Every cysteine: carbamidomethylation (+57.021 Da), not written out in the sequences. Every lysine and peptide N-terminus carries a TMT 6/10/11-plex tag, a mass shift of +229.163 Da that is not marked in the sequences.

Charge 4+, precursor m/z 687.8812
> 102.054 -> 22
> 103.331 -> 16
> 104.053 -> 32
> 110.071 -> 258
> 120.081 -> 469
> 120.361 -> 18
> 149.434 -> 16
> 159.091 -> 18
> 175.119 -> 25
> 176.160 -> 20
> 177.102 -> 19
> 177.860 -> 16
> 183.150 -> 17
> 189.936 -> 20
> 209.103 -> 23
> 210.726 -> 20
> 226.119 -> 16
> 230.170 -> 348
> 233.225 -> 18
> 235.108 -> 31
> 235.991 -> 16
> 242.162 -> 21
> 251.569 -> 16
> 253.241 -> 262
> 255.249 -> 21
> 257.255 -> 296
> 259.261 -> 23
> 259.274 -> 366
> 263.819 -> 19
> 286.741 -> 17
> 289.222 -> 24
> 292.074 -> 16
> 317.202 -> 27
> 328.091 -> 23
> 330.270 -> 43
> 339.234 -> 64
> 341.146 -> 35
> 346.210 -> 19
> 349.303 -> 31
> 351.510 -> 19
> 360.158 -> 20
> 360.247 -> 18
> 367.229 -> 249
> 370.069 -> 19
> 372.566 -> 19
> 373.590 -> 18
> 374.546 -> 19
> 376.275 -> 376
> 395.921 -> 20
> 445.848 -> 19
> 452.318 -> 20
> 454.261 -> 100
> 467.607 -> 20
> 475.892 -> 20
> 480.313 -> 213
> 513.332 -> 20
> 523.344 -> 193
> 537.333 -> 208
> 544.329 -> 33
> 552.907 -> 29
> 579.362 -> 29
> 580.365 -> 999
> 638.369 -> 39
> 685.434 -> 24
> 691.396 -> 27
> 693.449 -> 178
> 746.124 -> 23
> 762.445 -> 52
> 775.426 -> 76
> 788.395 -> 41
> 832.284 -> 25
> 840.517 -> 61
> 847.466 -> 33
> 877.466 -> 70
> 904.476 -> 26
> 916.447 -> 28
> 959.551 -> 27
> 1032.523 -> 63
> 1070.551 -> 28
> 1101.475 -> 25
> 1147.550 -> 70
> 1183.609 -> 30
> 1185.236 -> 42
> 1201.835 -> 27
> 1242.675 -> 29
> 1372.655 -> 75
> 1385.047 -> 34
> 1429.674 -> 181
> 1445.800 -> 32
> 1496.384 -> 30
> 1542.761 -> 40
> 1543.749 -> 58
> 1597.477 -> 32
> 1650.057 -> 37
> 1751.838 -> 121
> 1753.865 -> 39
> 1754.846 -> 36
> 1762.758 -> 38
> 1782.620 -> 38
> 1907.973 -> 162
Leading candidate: HIGPGADEKGEMLDFLGFK (confident)
PTMs: only the fixed ones
Formula: C117[13C]12H201N26[15N]3O34S
Precursor mass error: +1.2 ppm
Cleavages seen: 12 of 18
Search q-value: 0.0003
Neutral mass: 2747.496 Da
Stretches of unproven order: P4-G5, E8-E11, M12-D14
Fragment matches: y1 = 376.275, y2 = 523.344, y3 = 580.365, y4 = 693.449, y5 = 840.517, b1 = 367.229, b2 = 480.313, b3 = 537.333, b5²⁺ = 346.210, b6 = 762.445, b7 = 877.466, b11²⁺ = 775.426, a1 = 339.234, a2 = 452.318, PGA internal = 226.119, PGAD internal = 341.146, MLD internal = 360.158, EKG internal = 544.329, imm E = 102.054, imm M = 104.053, imm H = 110.071, imm F = 120.081, cleaved tag = 230.170

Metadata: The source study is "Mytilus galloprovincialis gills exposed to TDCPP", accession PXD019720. Taxon: Mytilus galloprovincialis. The sample: run type: fraction series; material: gills; mixed conditions: control, solvent control (acetone) and TDCPP 10 µg/L at 7 and 28 days; extract: high pH reversed-phase peptide fraction; fraction: fraction 6. The digestion used trypsin. Instrument | LTQ Orbitrap Elite.